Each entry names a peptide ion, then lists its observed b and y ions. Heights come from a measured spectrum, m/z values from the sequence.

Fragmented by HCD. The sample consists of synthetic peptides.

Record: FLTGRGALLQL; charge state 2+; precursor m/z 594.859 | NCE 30
```
132.10/21 [y1]
260.16/26 [y2]
261.16/27 [b2]
352.20/3 [b7 2+]
362.21/3 [b3]
373.24/4 [y3]
408.74/9 [b8 2+]
465.28/10 [b9 2+]
529.31/5 [b10 2+]
703.39/15 [b7]
816.47/68 [b8]
827.51/9 [y8]
928.56/46 [y9]
929.56/100 [b9]
1041.64/2 [y10]
1057.62/14 [b10]
```

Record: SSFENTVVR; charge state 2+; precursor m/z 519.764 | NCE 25
```
175.07/36 [b2]
175.12/22 [y1]
274.19/19 [y2]
322.14/9 [b3]
359.20/1 [y6 2+]
373.26/17 [y3]
432.73/100 [y7 2+]
451.18/10 [b4]
474.30/22 [y4]
476.25/11 [y8 2+]
565.23/2 [b5]
588.35/64 [y5]
666.27/2 [b6]
717.39/58 [y6]
864.46/41 [y7]
951.49/2 [y8]
```

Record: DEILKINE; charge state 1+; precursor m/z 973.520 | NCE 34
```
148.06/1 [y1]
245.08/72 [b2]
262.10/5 [y2]
358.16/100 [b3]
375.19/2 [y3]
471.24/22 [b4]
503.28/23 [y4]
599.34/6 [b5]
616.37/7 [y5]
712.42/26 [b6]
729.45/1 [y6]
826.47/4 [b7]
```

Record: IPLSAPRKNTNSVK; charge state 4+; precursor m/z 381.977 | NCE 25
```
147.11/4 [y1]
211.14/11 [b2]
246.18/1 [y2]
333.21/2 [y3]
401.23/5 [y11 3+]
438.92/11 [y12 3+]
471.27/100 [y13 3+]
522.30/9 [y9 2+]
557.82/8 [y10 2+]
601.34/97 [y11 2+]
657.88/38 [y12 2+]
```